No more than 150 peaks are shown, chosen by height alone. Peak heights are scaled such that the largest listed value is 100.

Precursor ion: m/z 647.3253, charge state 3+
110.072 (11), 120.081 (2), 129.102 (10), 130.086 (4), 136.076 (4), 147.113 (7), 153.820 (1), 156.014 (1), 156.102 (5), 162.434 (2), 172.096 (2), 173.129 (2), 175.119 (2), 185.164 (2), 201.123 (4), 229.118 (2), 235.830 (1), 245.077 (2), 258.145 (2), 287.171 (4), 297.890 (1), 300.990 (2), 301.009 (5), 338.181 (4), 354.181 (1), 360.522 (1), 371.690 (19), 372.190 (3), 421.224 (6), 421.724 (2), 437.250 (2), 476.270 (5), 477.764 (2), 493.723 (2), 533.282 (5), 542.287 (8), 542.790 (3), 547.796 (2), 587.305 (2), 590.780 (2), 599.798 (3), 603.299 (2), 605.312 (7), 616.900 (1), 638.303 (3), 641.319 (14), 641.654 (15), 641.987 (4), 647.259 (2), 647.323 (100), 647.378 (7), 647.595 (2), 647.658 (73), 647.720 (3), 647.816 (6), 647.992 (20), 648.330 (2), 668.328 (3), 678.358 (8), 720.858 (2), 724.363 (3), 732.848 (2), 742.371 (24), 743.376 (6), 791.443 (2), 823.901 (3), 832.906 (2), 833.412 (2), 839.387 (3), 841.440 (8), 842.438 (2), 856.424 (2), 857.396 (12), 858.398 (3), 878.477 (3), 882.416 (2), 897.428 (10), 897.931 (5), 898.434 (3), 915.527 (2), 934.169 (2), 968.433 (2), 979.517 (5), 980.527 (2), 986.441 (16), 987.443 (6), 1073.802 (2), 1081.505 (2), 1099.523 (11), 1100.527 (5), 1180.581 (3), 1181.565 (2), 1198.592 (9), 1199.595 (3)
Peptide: EVDRLEDELVHEK[Lactyl]EK, strong, 90%
Molecular formula: C82H134N22O32
Theoretical neutral mass: 1938.9534 Da
Mass error: +0.3 ppm
Matched intensity: 82%
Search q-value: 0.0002
Measured neutral mass: 1938.954 Da
Residues whose order the peaks leave open: E1-V2, D3-R4, L5-E6
Peak identities:
* 647.323 = parent+++
* 647.658 = parent+++ M+1
* 742.371 = b6
* 647.992 = parent+++ M+2
* 371.690 = b6++
* 986.441 = b8
* 641.654 = parent-H2O+++ M+1
* 641.319 = parent-H2O+++
* 857.396 = b7
* 1099.523 = b9
* 110.072 = imm(H)
* 129.102 = y1-H2O
* 897.428 = b14++
* 1198.592 = b10
* 841.440 = y6
* 542.287 = y8++
* 605.312 = y4
* 147.113 = y1
* 743.376 = b6 M+1
* 987.443 = b8 M+1
* 421.224 = y6++
* 476.270 = y3
* 897.931 = b14++ M+1
* 1100.527 = b9 M+1
* 533.282 = y8-H2O++
* 130.086 = y1-NH3
* 641.987 = parent-H2O+++ M+2
* 201.123 = a2
* 599.798 = b10++
* 668.328 = b11++
* 839.387 = b7-H2O
* 724.363 = b6-H2O
* 1199.595 = b10 M+1
* 542.790 = y8++ M+1
* 898.434 = b14++ M+2
* 1180.581 = b10-H2O
* 823.901 = b13-H2O++
* 858.398 = b7 M+1
* 372.190 = b6++ M+1
* 421.724 = y6++ M+1
* 477.764 = y7++
* 493.723 = b8++
* 833.412 = b13++ M+1
* 648.330 = parent+++ M+3
* 732.848 = b12++
* 587.305 = y4-H2O
* 245.077 = internal-ED
* 842.438 = y6 M+1
* 856.424 = y13++
* 720.858 = y11++
* 832.906 = b13++
* 258.145 = y2-H2O
* 1181.565 = b10-NH3
* 968.433 = b8-H2O
* 229.118 = b2
* 1081.505 = b9-H2O

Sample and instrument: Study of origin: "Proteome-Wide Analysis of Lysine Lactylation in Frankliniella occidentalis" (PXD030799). Sampled organism(s): Frankliniella sp. BIOUG14947-G11. Sample details: material: whole insect; extract: anti-lactyllysine immunoaffinity enrichment. The proteins underwent trypsin digestion. Instrument: Q Exactive HF, HCD.